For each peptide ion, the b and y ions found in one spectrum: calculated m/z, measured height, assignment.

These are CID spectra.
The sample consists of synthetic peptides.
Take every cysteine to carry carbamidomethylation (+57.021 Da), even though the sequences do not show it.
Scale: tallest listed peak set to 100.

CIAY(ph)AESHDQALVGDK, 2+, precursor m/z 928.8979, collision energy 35
274.1220 2% [b2]
319.1612 56% [y3]
345.1591 18% [b3]
418.2296 50% [y4]
423.2218 4% [y8²⁺]
491.7513 2% [y9²⁺]
506.6833 3% [b8²⁺]
531.3137 34% [y5]
535.2673 8% [y10²⁺]
564.1968 10% [b9²⁺]
588.1888 27% [b4]
599.7886 6% [y11²⁺]
602.3508 37% [y6]
628.2261 19% [b10²⁺]
635.3071 13% [y12²⁺]
659.2259 20% [b5]
663.7447 41% [b11²⁺]
720.2867 19% [b12²⁺]
730.4094 60% [y7]
756.8220 43% [y13²⁺]
769.8209 11% [b13²⁺]
788.2685 25% [b6]
792.3405 80% [y14²⁺]
798.3316 6% [b14²⁺]
845.4363 35% [y8]
848.8826 23% [y15²⁺]
855.8451 40% [b15²⁺]
875.3005 37% [b7]
982.4952 55% [y9]
1012.3594 23% [b8]
1069.5272 81% [y10]
1127.3864 58% [b9]
1198.5698 50% [y11]
1255.4449 27% [b10]
1269.6069 59% [y12]
1326.4821 42% [b11]
1439.5662 38% [b12]
1512.6366 11% [y13]
1538.6345 100% [b13]
1583.6737 22% [y14]
1595.6560 14% [b14]
1710.6830 20% [b15]

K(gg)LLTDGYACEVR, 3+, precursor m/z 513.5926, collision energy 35
175.1190 9% [y1]
235.1603 1% [b3²⁺]
274.1874 14% [y2]
282.1339 21% [y4²⁺]
317.6525 55% [y5²⁺]
343.1976 2% [b5²⁺]
356.2292 8% [b2]
371.7083 7% [b6²⁺]
399.1842 12% [y6²⁺]
403.2299 30% [y3]
427.6949 5% [y7²⁺]
453.2400 38% [b7²⁺]
469.3133 17% [b3]
485.2084 17% [y8²⁺]
488.7585 79% [b8²⁺]
535.7322 5% [y9²⁺]
563.2606 100% [y4]
568.7739 10% [b9²⁺]
570.3610 5% [b4]
592.2742 9% [y10²⁺]
633.2952 10% [b10²⁺]
634.2977 73% [y5]
648.8163 4% [y11²⁺]
682.8294 20% [b11²⁺]
685.3879 6% [b5]
742.4094 17% [b6]
797.3610 5% [y6]
905.4727 19% [b7]
976.5098 5% [b8]

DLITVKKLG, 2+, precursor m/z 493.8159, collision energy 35
189.1234 6% [y2]
229.1183 42% [b2]
317.2183 14% [y3]
323.2183 12% [y6²⁺]
342.2024 16% [b3]
379.7604 79% [y7²⁺]
399.7578 1% [b7²⁺]
436.3024 48% [y8²⁺]
443.2500 13% [b4]
445.3133 25% [y4]
456.2999 24% [b8²⁺]
542.3184 3% [b5]
544.3817 24% [y5]
645.4294 100% [y6]
758.5134 31% [y7]
798.5084 15% [b7]

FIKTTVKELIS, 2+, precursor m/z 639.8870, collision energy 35
219.1339 4% [y2]
261.1598 8% [b2]
389.2547 5% [b3]
461.2606 3% [y4]
474.2816 7% [b8²⁺]
490.3024 9% [b4]
509.8108 53% [y9²⁺]
530.8237 28% [b9²⁺]
566.3528 4% [y10²⁺]
587.3657 100% [b10²⁺]
589.3555 13% [y5]
591.3501 7% [b5]
688.4240 9% [y6]
690.4185 29% [b6]
789.4716 16% [y7]
818.5134 7% [b7]
890.5193 34% [y8]
947.5560 8% [b8]
1018.6143 16% [y9]
1060.6401 20% [b9]
1173.7241 1% [b10]